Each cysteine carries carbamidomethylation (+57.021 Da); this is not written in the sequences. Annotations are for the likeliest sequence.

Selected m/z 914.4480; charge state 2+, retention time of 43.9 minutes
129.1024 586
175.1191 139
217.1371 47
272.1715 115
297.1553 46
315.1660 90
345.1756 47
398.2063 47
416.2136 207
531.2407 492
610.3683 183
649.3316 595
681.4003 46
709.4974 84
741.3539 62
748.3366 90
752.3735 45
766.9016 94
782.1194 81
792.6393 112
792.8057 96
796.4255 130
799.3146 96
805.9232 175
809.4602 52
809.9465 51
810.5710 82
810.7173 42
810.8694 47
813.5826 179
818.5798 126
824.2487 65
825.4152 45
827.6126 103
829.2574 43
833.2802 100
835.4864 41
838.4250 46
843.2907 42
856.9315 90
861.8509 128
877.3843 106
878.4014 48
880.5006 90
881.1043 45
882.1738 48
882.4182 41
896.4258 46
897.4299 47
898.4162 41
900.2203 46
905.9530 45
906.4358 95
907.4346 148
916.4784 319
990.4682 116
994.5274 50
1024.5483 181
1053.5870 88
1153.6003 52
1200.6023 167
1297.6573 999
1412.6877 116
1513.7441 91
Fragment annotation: y1+ = 175.1191 | y7+ = 748.3366 | y8+ = 877.3843 | y9+ = 990.4682 | y11+ = 1200.6023 | y12+ = 1297.6573 | y12++ = 649.3316 | y13+ = 1412.6877 | y14+ = 1513.7441 | y16++ = 856.9315 | b3+ = 315.1660 | b4+ = 416.2136 | b5+ = 531.2407 | b8+ = 838.4250 | b3-H2O+ = 297.1553 | b4-H2O+ = 398.2063 | int(KTD) = 345.1756
Candidates, best first:
1) DAKTDPPIIEGNMEAAR - high
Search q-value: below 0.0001; From protein: Contactin-1 (CNTN1, Q12860); Location: 651-667; Taxon: Homo sapiens; Precursor neutral mass: 1826.881 Da

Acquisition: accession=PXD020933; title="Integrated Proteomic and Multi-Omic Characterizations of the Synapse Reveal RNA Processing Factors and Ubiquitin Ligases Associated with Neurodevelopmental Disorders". Organisms in this study: Homo sapiens and Mus musculus. Sample conditions: strain: hiPSC-derived induced neurons; material: induced neurons; time: 3 weeks; extract: postsynaptic density fraction. The digesting enzyme was trypsin. Fragmentation by HCD; spectra measured on Q Exactive.